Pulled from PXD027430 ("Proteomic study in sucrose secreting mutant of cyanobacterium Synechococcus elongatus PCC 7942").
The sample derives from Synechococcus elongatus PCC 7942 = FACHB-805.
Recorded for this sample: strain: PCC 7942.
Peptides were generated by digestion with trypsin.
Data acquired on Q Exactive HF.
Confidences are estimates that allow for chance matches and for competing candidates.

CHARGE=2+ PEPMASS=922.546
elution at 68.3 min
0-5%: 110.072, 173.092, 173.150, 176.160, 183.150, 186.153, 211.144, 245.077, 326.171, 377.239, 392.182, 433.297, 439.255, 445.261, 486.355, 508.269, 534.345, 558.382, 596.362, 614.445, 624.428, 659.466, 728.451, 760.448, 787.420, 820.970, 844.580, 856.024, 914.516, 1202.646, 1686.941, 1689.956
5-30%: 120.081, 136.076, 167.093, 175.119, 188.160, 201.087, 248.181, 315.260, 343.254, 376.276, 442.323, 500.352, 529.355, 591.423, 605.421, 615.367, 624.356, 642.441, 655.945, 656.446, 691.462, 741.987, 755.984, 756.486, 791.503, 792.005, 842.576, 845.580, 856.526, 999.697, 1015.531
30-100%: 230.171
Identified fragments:
mz,ion
1202.646,y9+
343.254,b1+
442.323,b2+
529.355,b3+
642.441,b4+
999.697,b5+
605.421,b7++
655.945,b8++
691.462,b9++
755.984,b10++
791.503,b11++
856.024,b12++
245.077,y2-H2O+
624.428,b4-H2O+
315.260,a1+
614.445,a4+
558.382,int(SIK(tmt))
230.171,whole tag
656.446,b8++ iso1
756.486,b10++ iso1
792.005,b11++ iso1
856.526,b12++ iso1
Ranking:
1) (tmt)-IVSIK(tmt)PLTAEAED (0.99)
Modified residues: a TMT 6/10/11-plex tag on the N-terminus and a TMT 6/10/11-plex tag on K5; Chemical formula: C77[13C]8H144N16[15N]2O26; Calculated monoisotopic mass: 1843.0708 Da; Share of listed intensity explained: 56%; Backbone bonds with an ion: 11 of 12; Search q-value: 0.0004; Protein: Phycocyanin linker protein 9K (Synpcc7942_1051, Q31PD8); Position in protein: 69-81; Species: Synechococcus elongatus; Neutral mass: 1843.077 Da; Residues whose order the peaks leave open: P6-L7